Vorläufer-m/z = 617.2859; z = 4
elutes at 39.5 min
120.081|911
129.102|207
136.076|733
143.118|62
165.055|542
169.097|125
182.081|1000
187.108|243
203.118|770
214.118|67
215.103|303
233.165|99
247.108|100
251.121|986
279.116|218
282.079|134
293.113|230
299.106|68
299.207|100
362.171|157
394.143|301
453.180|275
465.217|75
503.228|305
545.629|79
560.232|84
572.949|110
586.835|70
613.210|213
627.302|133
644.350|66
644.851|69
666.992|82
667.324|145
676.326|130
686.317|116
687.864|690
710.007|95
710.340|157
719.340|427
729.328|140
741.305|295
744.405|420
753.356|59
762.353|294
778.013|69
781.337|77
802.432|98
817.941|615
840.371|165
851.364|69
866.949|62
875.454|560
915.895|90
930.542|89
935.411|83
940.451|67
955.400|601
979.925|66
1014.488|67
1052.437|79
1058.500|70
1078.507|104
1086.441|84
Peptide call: VGGIKEDTEEHHLRDYFEEY (probable, 90%)
Modified residues: none
Calculated monoisotopic mass: 2465.1135 Da
Precursor error: +0.4 ppm
Matched intensity: 31%
Backbone bonds with an ion: 7 of 19
From protein: Heterogeneous nuclear ribonucleoproteins A2/B1 (HNRNPA2B1, P22626)
Position in protein: 116-135
Identified fragments:
120.081|911 [Imm-F]
129.102|207 [a2]
136.076|733 [Imm-Y]
143.118|62 [unknown]
165.055|542 [unknown]
169.097|125 [unknown]
182.081|1000 [y1]
187.108|243 [unknown]
203.118|770 [unknown]
214.118|67 [b3]
215.103|303 [unknown]
233.165|99 [unknown]
247.108|100 [unknown]
251.121|986 [unknown]
279.116|218 [unknown]
282.079|134 [unknown]
293.113|230 [y2-H2O]
299.106|68 [unknown]
299.207|100 [int(GIK)]
362.171|157 [unknown]
394.143|301 [unknown]
453.180|275 [unknown]
465.217|75 [unknown]
503.228|305 [unknown]
545.629|79 [unknown]
560.232|84 [unknown]
572.949|110 [b15+++]
586.835|70 [unknown]
613.210|213 [unknown]
627.302|133 [b16+++]
644.350|66 [unknown]
644.851|69 [unknown]
666.992|82 [unknown]
667.324|145 [unknown]
676.326|130 [b17+++]
686.317|116 [unknown]
687.864|690 [unknown]
710.007|95 [unknown]
710.340|157 [unknown]
719.340|427 [b18+++]
729.328|140 [unknown]
741.305|295 [unknown]
744.405|420 [unknown]
753.356|59 [unknown]
762.353|294 [b19+++]
778.013|69 [unknown]
781.337|77 [unknown]
802.432|98 [unknown]
817.941|615 [unknown]
840.371|165 [unknown]
851.364|69 [unknown]
866.949|62 [unknown]
875.454|560 [unknown]
915.895|90 [unknown]
930.542|89 [unknown]
935.411|83 [unknown]
940.451|67 [b16++]
955.400|601 [unknown]
979.925|66 [unknown]
1014.488|67 [unknown]
1052.437|79 [unknown]
1058.500|70 [b10]
1078.507|104 [b18++]
1086.441|84 [unknown]

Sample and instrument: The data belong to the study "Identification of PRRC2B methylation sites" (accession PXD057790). The sample material stems from Homo sapiens. The study asks whether arginines in the RG-rich regions of the human RNA-binding protein PRRC2B are methylated. HA-tagged PRRC2B was immunoprecipitated from transfected HEK 293T cells, digested with chymotrypsin and analysed by LC-MS/MS to map methylated arginines. Sample details: strain: HEK 293T; extract: chymotrypsin digest. The enzyme used for digestion was chymotrypsin. Fragment spectra were generated by HCD and measured on Q Exactive.